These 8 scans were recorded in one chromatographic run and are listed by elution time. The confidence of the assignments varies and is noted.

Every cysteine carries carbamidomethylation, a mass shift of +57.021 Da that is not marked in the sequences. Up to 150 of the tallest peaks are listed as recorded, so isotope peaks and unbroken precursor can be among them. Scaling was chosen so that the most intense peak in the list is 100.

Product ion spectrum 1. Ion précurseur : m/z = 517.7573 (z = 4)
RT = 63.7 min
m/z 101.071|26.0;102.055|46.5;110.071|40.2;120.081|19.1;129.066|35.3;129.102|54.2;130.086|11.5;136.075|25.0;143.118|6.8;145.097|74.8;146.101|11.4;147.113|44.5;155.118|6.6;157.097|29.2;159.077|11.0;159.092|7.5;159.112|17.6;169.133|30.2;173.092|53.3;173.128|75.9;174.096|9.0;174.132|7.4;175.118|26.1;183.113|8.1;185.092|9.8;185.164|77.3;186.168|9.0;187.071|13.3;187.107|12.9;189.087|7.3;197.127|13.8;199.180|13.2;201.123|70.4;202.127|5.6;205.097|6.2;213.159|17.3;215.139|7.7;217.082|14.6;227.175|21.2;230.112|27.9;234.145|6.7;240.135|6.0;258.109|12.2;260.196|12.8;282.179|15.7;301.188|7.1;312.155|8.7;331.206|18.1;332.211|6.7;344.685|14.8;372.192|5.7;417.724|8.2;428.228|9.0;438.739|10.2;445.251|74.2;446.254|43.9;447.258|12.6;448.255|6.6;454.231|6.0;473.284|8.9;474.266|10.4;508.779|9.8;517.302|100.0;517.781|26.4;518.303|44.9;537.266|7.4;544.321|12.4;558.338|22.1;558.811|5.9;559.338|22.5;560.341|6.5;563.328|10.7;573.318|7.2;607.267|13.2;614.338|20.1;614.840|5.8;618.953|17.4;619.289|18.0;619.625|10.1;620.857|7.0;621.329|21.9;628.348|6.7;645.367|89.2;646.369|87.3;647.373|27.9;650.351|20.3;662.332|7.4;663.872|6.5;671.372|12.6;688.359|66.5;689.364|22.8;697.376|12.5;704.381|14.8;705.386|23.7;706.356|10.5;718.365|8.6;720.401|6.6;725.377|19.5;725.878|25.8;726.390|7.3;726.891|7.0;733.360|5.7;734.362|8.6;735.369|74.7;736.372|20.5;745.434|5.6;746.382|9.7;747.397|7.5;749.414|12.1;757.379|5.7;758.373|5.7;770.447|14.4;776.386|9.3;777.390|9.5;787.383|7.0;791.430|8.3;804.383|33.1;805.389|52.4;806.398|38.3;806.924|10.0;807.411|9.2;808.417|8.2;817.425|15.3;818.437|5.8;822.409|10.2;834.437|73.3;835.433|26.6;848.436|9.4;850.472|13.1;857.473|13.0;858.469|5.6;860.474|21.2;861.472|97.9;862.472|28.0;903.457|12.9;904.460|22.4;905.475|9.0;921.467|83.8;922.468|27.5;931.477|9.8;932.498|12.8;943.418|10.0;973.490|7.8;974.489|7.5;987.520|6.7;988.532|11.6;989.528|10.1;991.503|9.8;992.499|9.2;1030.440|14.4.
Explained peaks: -
Assignment: no peptide assigned
Seems to contain ions of: VGFEKGDAVSINGVR, charge 3, m/z 516.61; its peaks: b2 157.10, y1 175.12, y3 331.21, y4 445.25, y5 558.34, y6 645.37, b8 804.38, b9 903.46, y10 987.52

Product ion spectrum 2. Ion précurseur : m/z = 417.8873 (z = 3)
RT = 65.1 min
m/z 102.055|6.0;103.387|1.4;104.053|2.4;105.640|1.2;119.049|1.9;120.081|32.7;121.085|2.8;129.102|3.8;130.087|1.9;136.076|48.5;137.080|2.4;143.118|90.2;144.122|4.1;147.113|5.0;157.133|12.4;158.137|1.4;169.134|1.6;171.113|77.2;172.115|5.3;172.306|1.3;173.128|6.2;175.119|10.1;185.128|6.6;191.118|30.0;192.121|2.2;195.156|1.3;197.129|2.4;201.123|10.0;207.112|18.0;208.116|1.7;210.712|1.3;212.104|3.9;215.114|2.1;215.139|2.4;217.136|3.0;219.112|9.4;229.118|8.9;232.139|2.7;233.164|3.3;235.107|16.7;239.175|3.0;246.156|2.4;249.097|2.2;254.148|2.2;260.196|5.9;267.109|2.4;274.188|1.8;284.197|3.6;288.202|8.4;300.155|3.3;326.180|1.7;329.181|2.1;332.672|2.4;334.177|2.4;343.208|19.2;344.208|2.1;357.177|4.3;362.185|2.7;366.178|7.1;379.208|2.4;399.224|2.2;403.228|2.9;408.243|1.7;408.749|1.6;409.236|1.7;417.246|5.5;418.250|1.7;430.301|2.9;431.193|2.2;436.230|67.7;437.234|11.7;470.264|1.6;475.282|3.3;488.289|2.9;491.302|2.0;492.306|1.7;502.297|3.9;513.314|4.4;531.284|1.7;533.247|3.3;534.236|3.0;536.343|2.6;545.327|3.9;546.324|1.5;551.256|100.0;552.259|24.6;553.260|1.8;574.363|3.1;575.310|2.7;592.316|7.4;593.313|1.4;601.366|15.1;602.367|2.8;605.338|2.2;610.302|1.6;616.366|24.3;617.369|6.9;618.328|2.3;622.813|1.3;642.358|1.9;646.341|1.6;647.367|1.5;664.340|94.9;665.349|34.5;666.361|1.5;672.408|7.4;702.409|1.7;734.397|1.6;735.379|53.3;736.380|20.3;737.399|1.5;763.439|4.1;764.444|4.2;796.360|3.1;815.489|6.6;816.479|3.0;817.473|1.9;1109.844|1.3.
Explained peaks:
m/z 102.06: a1
m/z 120.08: imm F
m/z 121.09: imm F M+1
m/z 175.12: y1
m/z 246.16: y2
m/z 249.10: b2-H2O
m/z 267.11: b2
m/z 326.18: y3-NH3
m/z 343.21: y3
m/z 344.21: y3 M+1
m/z 366.18: b3
m/z 513.31: y5
m/z 610.30: b5
m/z 642.36: y6
m/z 796.36: b7
Assignment: EHVPFEGLPAR
Probability correct: 85%
Error: -0.6 ppm
Bond coverage: 8 of 10
Residues whose order the peaks leave open: E1-H2, P4-F5

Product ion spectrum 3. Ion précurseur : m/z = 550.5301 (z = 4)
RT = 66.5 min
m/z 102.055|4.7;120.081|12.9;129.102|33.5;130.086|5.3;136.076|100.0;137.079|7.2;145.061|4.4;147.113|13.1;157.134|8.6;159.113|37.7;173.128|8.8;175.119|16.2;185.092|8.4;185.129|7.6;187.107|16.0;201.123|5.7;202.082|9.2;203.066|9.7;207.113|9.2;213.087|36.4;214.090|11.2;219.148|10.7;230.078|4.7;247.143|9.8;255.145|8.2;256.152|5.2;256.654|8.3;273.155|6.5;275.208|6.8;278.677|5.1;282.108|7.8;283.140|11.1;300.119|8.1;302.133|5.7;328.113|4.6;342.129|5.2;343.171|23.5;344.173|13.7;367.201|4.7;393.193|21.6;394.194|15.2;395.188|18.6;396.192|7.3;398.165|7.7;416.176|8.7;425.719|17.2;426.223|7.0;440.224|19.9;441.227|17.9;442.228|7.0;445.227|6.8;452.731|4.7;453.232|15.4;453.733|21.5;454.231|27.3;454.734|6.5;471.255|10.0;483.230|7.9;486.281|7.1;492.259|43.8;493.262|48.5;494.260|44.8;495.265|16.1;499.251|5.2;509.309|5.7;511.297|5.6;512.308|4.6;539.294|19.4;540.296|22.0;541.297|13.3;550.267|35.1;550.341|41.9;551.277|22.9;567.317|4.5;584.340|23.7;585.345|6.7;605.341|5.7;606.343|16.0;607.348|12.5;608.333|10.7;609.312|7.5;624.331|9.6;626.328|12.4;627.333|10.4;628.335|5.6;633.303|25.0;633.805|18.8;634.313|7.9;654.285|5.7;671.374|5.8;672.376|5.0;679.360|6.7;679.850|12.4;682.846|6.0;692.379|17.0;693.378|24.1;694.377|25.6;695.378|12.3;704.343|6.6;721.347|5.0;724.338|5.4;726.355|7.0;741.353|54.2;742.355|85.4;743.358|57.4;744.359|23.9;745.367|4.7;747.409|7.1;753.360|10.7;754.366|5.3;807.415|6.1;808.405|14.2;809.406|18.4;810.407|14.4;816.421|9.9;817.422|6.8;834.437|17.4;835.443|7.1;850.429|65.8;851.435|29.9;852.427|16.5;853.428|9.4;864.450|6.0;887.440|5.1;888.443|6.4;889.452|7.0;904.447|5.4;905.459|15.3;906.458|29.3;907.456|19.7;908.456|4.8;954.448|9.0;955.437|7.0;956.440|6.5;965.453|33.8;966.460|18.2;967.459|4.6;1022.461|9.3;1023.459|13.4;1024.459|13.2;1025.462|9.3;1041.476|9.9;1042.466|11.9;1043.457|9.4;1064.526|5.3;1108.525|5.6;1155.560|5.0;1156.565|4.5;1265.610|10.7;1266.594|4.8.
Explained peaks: -
Assignment: unassigned
Seems to contain ions of: RGEPVSDPDSIVSMR, charge 3, m/z 548.94; its peaks: y1 175.12, b3 343.17, y3 393.19, b4 440.22, y4 492.26, b5 539.29, y5 605.34, b6 626.33, y6 692.38, b7 741.35

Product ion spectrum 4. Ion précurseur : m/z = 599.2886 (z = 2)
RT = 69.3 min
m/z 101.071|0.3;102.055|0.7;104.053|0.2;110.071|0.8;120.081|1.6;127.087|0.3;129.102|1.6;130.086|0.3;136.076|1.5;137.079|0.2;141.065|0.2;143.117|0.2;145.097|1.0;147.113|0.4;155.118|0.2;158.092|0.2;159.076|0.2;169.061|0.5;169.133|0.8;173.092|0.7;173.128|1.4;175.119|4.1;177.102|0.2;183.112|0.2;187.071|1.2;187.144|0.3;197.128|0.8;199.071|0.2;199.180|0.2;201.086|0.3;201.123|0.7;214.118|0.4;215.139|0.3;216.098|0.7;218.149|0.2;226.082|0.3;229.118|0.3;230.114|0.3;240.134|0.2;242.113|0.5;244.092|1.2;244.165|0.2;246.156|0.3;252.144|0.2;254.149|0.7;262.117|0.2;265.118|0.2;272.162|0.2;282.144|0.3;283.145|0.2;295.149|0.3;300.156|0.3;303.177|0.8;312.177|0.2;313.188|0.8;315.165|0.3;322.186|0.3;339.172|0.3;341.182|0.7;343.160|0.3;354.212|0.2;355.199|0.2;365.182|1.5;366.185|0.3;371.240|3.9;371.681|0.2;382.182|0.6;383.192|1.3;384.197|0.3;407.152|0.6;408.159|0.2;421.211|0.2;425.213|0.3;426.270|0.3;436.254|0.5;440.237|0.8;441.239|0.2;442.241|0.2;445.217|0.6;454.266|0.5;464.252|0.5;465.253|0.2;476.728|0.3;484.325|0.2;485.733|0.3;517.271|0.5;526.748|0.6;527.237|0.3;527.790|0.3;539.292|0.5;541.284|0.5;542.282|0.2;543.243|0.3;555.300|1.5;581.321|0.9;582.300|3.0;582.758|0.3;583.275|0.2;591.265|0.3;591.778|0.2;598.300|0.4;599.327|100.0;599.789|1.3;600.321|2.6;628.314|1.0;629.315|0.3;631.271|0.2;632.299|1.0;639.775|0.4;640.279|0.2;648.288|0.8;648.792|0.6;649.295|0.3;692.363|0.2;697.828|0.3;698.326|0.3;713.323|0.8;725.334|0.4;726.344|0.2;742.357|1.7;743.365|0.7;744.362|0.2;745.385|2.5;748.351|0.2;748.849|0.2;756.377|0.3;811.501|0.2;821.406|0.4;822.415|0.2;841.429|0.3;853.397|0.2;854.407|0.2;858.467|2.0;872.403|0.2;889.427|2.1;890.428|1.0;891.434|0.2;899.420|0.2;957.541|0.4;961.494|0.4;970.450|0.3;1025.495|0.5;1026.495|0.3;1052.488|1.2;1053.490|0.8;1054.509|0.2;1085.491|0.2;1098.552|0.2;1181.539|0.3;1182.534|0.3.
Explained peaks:
m/z 102.06: imm E
m/z 104.05: imm M
m/z 120.08: imm F
m/z 129.10: y1-H2O
m/z 130.09: y1-NH3
m/z 145.10: a2
m/z 147.11: y1
m/z 173.09: b2
m/z 230.11: b3
m/z 464.25: y4
m/z 465.25: y4 M+1
m/z 692.36: y6
m/z 821.41: y7
m/z 822.42: y7 M+1
m/z 961.49: y9-CH4SO
m/z 1025.50: y9
m/z 1026.50: y9 M+1
Assignment: TAGFEEVGLM[Oxidation]K
Probability correct: 65%
Likely interfering peptide: EGLTVNEYFNSTHGAR, charge 3, m/z 598.95; its peaks: y1 175.12, b2 187.07, y2 246.16, b3 300.16, y3 303.18, y4 440.24, y5 541.28, y6 628.31, y7 742.36, y8 889.43, y9 1052.49, b9 1053.49, y10 1181.54

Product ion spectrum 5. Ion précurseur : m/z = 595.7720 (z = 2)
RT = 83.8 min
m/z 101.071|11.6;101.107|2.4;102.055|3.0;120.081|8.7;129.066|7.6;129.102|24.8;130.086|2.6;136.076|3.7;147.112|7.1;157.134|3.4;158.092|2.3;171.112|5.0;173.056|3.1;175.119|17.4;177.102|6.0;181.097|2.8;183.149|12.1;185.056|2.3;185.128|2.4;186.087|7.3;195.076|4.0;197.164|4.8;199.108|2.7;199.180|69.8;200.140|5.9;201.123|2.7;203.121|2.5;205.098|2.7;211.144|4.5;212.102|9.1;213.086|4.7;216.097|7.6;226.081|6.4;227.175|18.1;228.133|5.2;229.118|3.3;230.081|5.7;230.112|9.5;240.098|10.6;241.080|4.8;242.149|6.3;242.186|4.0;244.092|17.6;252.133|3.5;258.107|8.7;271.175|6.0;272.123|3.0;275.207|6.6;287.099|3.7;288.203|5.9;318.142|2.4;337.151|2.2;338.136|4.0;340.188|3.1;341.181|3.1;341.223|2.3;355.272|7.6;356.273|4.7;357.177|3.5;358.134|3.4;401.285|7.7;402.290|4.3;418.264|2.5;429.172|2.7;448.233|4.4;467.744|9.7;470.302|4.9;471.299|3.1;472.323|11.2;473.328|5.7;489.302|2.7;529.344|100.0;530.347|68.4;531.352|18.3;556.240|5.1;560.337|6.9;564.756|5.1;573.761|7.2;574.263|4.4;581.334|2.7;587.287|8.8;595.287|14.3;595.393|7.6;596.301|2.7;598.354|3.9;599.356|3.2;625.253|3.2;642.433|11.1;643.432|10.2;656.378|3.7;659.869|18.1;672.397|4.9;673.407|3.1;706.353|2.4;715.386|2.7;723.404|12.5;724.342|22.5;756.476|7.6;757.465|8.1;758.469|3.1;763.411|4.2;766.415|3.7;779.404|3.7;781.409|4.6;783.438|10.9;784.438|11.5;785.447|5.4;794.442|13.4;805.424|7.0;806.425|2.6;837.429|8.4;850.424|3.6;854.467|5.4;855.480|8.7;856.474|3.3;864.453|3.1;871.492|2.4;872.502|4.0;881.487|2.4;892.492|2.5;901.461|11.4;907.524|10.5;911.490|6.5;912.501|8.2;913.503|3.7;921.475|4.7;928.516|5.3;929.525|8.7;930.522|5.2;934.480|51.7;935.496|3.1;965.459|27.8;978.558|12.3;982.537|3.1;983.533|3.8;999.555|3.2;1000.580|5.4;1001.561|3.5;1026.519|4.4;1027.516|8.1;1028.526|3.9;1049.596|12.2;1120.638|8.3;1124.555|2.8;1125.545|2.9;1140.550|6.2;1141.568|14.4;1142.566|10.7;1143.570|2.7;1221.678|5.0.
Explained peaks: -
Assignment: no peptide assigned
Seems to contain ions of: KLLDQGQAGDNIGALIR, charge 3, m/z 594.67; its peaks: y1 175.12, b2 242.19, y2 288.20, b3 355.27, y3 401.29, y4 472.32, y5 529.34, b5 598.35, y6 642.43, y7 756.48, b7 783.44, b8 854.47, b9 911.49, y9 928.52, y10 999.56, b10 1026.52

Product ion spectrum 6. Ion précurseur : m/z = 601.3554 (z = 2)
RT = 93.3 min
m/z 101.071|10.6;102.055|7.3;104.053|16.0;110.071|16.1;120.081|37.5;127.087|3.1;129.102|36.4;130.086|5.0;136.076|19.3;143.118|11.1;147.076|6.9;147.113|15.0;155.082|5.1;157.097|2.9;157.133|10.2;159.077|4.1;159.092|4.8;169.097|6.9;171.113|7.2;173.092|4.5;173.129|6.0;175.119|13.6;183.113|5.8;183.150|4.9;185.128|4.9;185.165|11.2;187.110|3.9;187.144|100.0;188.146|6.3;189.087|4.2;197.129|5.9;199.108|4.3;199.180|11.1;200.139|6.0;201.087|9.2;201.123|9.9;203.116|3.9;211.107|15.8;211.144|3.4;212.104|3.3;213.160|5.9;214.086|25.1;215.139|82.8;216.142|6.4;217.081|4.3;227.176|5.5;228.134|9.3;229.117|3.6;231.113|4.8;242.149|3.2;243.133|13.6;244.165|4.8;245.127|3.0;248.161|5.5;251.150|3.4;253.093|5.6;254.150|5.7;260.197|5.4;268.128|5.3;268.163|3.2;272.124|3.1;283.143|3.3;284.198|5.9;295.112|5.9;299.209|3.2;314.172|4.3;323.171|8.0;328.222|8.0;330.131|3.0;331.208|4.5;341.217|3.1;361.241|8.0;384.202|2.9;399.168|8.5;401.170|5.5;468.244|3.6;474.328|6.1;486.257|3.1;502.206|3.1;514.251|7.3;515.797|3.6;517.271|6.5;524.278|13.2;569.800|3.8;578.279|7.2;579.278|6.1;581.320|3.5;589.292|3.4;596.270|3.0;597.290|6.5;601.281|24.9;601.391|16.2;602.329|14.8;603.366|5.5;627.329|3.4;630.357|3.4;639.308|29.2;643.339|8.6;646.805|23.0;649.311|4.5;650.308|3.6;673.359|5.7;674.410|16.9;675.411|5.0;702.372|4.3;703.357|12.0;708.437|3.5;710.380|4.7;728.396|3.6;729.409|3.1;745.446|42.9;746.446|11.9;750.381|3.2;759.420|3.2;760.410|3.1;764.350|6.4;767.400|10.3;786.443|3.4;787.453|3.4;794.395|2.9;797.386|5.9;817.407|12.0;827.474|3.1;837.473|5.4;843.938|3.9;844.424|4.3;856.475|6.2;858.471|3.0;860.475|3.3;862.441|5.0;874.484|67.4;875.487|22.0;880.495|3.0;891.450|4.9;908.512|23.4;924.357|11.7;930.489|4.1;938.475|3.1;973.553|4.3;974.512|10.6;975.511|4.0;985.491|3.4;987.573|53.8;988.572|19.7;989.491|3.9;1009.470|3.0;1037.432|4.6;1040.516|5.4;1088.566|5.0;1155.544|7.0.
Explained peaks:
m/z 102.06: imm E
m/z 129.10: y1-H2O
m/z 130.09: y1-NH3
m/z 147.11: y1
m/z 187.14: a2
m/z 188.15: a2 M+1
m/z 197.13: b2-H2O
m/z 215.14: b2
m/z 216.14: b2 M+1
m/z 260.20: y2
m/z 272.12: internal EAA
m/z 314.17: internal IEA
m/z 328.22: b3
m/z 361.24: y3
m/z 474.33: y4
m/z 603.37: y5
m/z 674.41: y6
m/z 675.41: y6 M+1
m/z 710.38: b7-H2O
m/z 745.45: y7
m/z 746.45: y7 M+1
m/z 856.48: y8-H2O
m/z 874.48: y8
m/z 875.49: y8 M+1
m/z 987.57: y9
m/z 988.57: y9 M+1
Assignment: TLIEAAEITIK
Probability correct: 99%
Error: -0.3 ppm
Bond coverage: 9 of 10
Residues whose order the peaks leave open: T1-L2

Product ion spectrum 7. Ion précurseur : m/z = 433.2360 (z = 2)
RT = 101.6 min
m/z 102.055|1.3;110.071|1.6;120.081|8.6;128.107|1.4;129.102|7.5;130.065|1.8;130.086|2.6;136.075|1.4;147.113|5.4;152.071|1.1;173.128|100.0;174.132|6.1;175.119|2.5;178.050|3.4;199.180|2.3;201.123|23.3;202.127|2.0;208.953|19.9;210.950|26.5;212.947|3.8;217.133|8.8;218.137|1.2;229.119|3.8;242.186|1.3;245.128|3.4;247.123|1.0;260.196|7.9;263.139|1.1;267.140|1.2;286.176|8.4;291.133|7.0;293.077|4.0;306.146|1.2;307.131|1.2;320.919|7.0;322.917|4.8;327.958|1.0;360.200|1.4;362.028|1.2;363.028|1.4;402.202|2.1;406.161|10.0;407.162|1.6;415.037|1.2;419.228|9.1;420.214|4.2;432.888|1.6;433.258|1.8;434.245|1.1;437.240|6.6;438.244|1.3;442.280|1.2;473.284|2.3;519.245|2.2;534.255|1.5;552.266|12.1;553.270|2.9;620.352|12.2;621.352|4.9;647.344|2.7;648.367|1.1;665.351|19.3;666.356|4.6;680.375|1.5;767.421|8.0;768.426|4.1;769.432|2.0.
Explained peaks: -
Assignment: no reliable match

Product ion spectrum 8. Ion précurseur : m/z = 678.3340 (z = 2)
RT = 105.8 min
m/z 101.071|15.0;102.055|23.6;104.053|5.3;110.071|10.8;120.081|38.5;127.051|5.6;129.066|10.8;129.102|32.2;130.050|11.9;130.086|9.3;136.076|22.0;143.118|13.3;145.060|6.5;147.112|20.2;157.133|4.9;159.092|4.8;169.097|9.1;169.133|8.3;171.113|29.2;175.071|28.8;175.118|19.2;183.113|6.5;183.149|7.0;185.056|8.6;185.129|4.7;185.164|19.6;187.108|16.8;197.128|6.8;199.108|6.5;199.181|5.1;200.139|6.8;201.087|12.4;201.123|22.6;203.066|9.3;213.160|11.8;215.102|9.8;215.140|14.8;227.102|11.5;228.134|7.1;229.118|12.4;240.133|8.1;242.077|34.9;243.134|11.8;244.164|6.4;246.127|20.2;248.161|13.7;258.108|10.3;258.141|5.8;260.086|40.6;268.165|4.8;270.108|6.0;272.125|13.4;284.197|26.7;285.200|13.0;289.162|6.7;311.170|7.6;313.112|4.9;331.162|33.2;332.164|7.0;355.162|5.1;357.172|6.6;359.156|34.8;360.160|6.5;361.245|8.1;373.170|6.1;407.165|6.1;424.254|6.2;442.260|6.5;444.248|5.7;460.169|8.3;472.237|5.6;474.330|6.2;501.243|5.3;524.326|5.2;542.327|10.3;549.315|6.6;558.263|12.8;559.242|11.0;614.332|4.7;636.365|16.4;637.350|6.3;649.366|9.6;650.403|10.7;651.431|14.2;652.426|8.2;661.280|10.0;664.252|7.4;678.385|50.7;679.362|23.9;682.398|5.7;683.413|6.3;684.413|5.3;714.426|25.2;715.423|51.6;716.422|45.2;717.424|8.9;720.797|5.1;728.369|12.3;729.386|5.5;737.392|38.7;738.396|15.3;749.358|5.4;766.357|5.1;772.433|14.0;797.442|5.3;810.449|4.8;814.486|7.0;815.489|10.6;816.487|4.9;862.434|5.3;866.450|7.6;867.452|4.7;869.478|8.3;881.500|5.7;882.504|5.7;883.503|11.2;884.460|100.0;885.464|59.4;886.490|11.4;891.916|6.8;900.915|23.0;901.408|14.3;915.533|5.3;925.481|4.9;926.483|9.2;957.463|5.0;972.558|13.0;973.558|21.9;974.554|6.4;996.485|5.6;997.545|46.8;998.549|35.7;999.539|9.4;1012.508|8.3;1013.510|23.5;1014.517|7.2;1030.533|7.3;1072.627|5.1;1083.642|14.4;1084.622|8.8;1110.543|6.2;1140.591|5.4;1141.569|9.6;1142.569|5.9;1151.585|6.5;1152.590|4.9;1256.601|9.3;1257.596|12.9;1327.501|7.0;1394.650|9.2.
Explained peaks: -
Assignment: not identified
Seems to contain ions of: GSDVIFTSINFR, charge 2, m/z 678.35; its peaks: b2 145.06, y1 175.12, b3 260.09, b4 359.16, b5 472.24, y4 549.32, y6 737.39, y7 884.46, y8 997.55

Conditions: A ground-truth metaproteomics dataset built to benchmark statistical methods for differential protein abundance. Six microbes were grown in biological quadruplicate under one or two conditions (temperature, light, medium, or closely related strains) and their peptides were mixed at defined ratios into three background matrices (mouse feces, sterile corn root, gnotobiotic mouse feces), giving 13 mixes of different complexity in quadruplicate; pure cultures were also measured. Digestion was done with trypsin. Instrument and fragmentation method: Orbitrap Exploris 480, HCD.